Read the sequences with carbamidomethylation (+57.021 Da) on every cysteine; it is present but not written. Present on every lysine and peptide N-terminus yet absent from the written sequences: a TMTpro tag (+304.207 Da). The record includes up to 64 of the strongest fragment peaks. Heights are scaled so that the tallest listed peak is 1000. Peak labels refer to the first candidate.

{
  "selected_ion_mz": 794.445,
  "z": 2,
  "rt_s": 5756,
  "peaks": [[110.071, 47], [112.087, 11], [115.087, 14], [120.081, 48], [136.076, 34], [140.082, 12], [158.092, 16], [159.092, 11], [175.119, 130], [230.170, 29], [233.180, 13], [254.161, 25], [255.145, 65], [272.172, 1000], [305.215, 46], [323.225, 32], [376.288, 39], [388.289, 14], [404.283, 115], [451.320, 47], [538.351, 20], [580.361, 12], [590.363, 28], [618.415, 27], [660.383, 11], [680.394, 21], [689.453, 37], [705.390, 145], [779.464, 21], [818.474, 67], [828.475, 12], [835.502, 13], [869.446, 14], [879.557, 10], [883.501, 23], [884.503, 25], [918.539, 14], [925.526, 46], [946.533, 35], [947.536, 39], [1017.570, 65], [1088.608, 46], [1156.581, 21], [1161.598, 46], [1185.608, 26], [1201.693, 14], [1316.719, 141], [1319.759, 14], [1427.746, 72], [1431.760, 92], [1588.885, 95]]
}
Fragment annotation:
mz,ion
175.12,y1
272.17,y2
883.50,y8
404.28,b1
590.36,b2
705.39,b3
818.47,b4
946.53,b5
1017.57,b6
1088.61,b7
1201.69,b8
1316.72,b9
158.09,y1-NH3
254.16,y2-H2O
255.15,y2-NH3
376.29,a1
918.54,a5
112.09,imm. R-NH3
159.09,imm. W
305.22,cleaved tag
884.50,y8 isotope
947.54,b5 isotope
Candidate: VWDLQAALDPR - 99%
Modifications: only the fixed ones
Calculated mass: 1586.8741 Da
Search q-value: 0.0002
Measured neutral mass: 1586.875 Da
Residues the ladder does not order: none

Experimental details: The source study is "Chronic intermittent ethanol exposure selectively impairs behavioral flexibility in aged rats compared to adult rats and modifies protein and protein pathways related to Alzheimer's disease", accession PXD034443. Organism(s): Rattus norvegicus. The sample: material: hippocampus; time: young adult (8 weeks old at start); tmt mix: ethanol gavage and water gavage rats; fraction: 9. Proteins were subjected to digestion with trypsin. MS used: Q Exactive HF.